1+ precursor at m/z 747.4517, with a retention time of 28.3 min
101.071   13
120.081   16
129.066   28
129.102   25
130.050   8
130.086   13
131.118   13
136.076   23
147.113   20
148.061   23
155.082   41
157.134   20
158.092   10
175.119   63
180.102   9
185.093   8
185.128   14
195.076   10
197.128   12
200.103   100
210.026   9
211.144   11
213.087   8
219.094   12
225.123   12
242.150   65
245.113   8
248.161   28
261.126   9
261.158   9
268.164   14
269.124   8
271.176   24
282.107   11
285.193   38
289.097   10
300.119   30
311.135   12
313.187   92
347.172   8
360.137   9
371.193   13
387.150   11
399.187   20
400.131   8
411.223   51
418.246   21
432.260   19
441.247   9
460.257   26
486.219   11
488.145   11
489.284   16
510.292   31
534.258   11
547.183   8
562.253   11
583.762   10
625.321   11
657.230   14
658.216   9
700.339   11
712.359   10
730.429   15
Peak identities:
175.119: y1
185.128: b2
242.150: b3
313.187: b4
489.284: y4-NH3
157.134: a2
285.193: a4
730.429: p-NH3
120.081: imm(F)
Likeliest peptide: ALGALFR
ID confidence: 95%
PTMs: none
Theoretical neutral mass: 746.4439 Da
Intensity explained: 27%
Bonds covered: 4 of 6
Taxon: Mus musculus
Residues whose order the peaks leave open: A1-L2, L5-F6

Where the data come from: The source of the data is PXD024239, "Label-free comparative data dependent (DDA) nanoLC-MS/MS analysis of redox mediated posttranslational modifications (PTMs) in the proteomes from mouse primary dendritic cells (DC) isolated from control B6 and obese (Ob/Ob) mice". The sample comes from Mus musculus. Splenic dendritic cells (Flt3-L expanded) lysed; reduced (TCEP), alkylated (iodoacetamide), digested with Lys-C, trypsin and Glu-C; C18 desalted. Easy nLC 1000, 120 min gradient, Q Exactive HF positive DDA top15 HCD; technical duplicates. Enzymatic digestion was performed using trypsin. These spectra were measured on Q Exactive HF.